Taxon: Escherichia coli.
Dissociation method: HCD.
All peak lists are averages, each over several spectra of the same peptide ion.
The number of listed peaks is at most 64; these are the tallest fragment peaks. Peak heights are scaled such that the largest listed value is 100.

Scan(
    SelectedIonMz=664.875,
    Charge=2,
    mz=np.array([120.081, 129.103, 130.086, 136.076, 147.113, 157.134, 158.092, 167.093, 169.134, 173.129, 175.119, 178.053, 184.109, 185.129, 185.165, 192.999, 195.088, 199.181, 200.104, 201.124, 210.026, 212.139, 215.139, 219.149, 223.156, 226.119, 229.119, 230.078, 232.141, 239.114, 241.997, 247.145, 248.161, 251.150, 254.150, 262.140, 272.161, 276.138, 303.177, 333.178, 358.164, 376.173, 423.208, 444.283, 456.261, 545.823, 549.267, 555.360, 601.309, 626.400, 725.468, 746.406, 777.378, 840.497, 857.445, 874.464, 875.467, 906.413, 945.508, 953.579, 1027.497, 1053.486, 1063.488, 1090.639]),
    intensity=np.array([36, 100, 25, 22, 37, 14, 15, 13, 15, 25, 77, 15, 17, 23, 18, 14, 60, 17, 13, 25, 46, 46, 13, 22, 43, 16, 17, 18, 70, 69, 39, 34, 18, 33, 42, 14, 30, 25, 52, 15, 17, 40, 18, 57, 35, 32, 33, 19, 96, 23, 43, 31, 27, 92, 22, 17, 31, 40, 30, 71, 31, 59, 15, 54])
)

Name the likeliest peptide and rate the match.
THHIDVAPLVAR
Est. probability: 99%

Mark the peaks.
840.497 y8 | 175.119 y1 | 953.579 y9 | 239.114 b2 | 1090.639 y10 | 725.468 y7 | 376.173 b3 | 545.823 y10^2+ | 626.400 y6 | 555.360 y5 | 358.164 b3-H2O | 158.092 y1-NH3

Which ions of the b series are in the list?
b2 and b3.

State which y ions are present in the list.
y1, y5, y6, y7, y8, y9 and y10.

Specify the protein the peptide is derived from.
Sensor protein BasS (basS, P30844), residues 171 to 182.